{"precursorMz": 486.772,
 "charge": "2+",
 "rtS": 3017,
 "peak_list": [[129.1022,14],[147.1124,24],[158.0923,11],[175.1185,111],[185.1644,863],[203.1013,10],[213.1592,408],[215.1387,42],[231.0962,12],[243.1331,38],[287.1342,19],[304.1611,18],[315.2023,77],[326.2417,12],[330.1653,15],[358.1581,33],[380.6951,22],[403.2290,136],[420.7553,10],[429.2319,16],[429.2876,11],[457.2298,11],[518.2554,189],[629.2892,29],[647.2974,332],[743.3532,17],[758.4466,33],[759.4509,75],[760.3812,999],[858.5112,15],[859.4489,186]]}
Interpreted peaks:
y1-NH3: 158.0923
y1: 175.1185
a2: 185.1644
b2: 213.1592
int. IE-CO: 215.1387
int. IE: 243.1331
y2-NH3: 287.1342
y2: 304.1611
b3: 326.2417
int. IED: 358.1581
y6++: 380.6951
y3: 403.2290
int. VIED: 457.2298
y4: 518.2554
y5-H2O: 629.2892
y5: 647.2974
y6-NH3: 743.3532
y6: 760.3812
y7: 859.4489
Possible sequences:
- IVIEDVER (99%)
Chemical formula: C42H73N11O15
Calculated mass: 971.5288 Da
Bonds covered: 7 of 7
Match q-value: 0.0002
Measured neutral mass: 971.529 Da
Order not fixed by the main ion series: none

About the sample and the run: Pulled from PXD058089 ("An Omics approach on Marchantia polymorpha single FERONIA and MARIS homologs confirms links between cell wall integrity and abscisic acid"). The sample was prepared from Marchantia polymorpha. The sample: run type: fraction series; material: thallus with rhizoids; pooled conditions: Tak-1, Tak-2, Mpfer-1, Mpmri-1; extract: strong cation exchange fractionation; fraction: SCX fraction 5. Proteolysis: trypsin. Spectra from Q Exactive Plus, fragmentation method HCD.